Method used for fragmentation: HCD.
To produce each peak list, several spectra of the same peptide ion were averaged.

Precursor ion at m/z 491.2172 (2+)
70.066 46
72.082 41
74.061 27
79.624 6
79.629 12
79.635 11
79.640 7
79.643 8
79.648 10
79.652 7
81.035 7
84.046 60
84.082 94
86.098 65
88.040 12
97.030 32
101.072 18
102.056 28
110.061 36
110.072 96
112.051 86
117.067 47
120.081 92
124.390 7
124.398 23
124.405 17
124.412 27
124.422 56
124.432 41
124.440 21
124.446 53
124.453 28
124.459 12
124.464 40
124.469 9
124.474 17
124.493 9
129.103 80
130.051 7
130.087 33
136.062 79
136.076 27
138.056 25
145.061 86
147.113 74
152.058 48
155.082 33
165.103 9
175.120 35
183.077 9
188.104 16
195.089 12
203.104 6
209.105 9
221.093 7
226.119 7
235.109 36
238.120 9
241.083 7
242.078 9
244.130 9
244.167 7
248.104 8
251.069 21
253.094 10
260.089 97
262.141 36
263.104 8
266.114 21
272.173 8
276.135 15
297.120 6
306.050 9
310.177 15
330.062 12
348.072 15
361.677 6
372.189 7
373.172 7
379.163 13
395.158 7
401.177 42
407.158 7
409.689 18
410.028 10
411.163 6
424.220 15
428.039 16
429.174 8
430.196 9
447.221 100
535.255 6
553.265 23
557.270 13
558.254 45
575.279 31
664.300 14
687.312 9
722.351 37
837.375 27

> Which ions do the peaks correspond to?
147.113 -> y1 +K | 262.141 -> y2 +D | 447.221 -> y4 +GQ | 575.279 -> y5 +Q | 722.351 -> y6 +F | 361.677 -> y6++ | 837.375 -> y7 +D | 145.061 -> b2 +SG | 260.089 -> b3 +D | 407.158 -> b4 +F | 129.103 -> y1-H2O | 130.087 -> y1-NH3 | 244.130 -> y2-H2O | 372.189 -> y3-H2O | 373.172 -> y3-NH3 | 430.196 -> y4-NH3 | 557.270 -> y5-H2O | 558.254 -> y5-NH3 | 242.078 -> b3-H2O | 117.067 -> a2 | 379.163 -> a4 | 429.174 -> internal QGQD | 84.046 -> Q-NH3 immonium | 84.082 -> K-NH3 immonium | 88.040 -> D immonium | 101.072 -> Q immonium | 120.081 -> F immonium

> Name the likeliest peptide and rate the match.
SGDFQGQDK 99%

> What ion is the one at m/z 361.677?
The ion y6++ gives the peak at m/z 361.677; it corresponds to the last 6 residues (FQGQDK), charge 2+.